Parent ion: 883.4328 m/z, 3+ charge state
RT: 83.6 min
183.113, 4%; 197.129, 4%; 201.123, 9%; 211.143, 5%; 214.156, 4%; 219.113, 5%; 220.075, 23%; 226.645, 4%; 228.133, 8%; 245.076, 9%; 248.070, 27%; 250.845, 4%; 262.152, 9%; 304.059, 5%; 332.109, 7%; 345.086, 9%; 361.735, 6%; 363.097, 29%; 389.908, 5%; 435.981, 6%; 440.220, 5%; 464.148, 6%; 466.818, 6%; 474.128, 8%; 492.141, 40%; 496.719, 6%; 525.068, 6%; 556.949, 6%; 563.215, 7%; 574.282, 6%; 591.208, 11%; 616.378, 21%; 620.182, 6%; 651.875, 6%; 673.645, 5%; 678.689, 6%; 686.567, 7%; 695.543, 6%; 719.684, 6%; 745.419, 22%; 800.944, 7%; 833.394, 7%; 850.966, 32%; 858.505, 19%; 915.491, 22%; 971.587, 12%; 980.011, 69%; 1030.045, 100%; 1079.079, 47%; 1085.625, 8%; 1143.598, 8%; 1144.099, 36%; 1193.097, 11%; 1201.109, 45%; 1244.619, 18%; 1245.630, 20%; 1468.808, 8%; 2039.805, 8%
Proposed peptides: {"C[Carbamidomethyl]SDEVVEETRQTENLLEQLISR": "very high, 99%"}
Chemical formula: C108H182N32O43S
Share of listed intensity explained: 62%
Backbone bonds with an ion: 14 of 21
Neutral mass: 2647.277 Da
What each peak is: 262.152 is y2, 616.378 is y5, 745.419 is y6, 858.505 is y7, 971.587 is y8, 1085.625 is y9, 850.966 is y14^2, 915.491 is y15^2, 980.011 is y16^2, 1079.079 is y18^2, 1143.598 is y19^2, 1201.109 is y20^2, 1244.619 is y21^2, 248.070 is b2, 363.097 is b3, 492.141 is b4, 591.208 is b5, 345.086 is b3-18, 474.128 is b4-18, 220.075 is a2, 464.148 is a4, 563.215 is a5, 183.113 is IS-18 internal, 201.123 is IS internal, 228.133 is NL internal, 245.076 is DE internal, 332.109 is SDE internal

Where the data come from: The specimen is from Capra hircus. Sample conditions: material: rumen fluid. Cleaved with trypsin. Measured on Q Exactive HF.